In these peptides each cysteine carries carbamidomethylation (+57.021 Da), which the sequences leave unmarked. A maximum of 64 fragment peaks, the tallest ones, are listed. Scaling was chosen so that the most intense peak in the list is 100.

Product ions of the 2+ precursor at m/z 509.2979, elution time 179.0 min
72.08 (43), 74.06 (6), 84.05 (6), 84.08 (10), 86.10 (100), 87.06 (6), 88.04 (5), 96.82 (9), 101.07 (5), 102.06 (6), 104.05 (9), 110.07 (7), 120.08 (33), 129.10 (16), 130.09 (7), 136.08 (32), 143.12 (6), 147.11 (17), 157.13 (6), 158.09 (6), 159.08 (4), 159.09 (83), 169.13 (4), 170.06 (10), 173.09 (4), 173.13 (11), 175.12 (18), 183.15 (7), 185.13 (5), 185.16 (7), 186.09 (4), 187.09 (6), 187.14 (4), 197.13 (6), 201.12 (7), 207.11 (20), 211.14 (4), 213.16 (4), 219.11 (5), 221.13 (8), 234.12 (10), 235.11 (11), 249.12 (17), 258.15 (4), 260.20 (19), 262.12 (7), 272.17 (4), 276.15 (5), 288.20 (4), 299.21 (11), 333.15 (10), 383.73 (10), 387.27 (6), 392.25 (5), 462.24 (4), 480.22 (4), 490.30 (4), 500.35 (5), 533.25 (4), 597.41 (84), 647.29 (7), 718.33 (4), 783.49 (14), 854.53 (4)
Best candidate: YAWPIVLR
Match probability: 99%
Alternatives: n/a
PTMs: none
Molecular formula: C51H76N12O10
Share of listed intensity explained: 59%
Bond coverage: 7 of 7
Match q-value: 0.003
Precursor neutral mass: 1016.581 Da
Specificity: one end was not made by the enzyme
Order not fixed by the main ion series: none
Peaks accounted for:
- immonium L/I, 86.10
- y5, 597.41
- immonium W, 159.09
- immonium V, 72.08
- immonium Y, 136.08
- a2, 207.11
- y1, 175.12
- y6, 783.49
- b2, 235.11
- y5^2, 299.21
- y6-NH3^2, 383.73
- int(PI-CO), 183.15
- int(IV-CO), 185.16
- y1-NH3, 158.09
- y3, 387.27
- y4, 500.35
- y6^2, 392.25
- y2, 288.20
- int(PI), 211.14
- y7, 854.53
- int(IV), 213.16

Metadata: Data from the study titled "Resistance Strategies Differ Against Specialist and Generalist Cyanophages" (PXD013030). Sample details: organism: Synechococcus; treatment: cyanophage infection. Proteins were digested with trypsin. MS/MS on Q Exactive, fragmentation by HCD.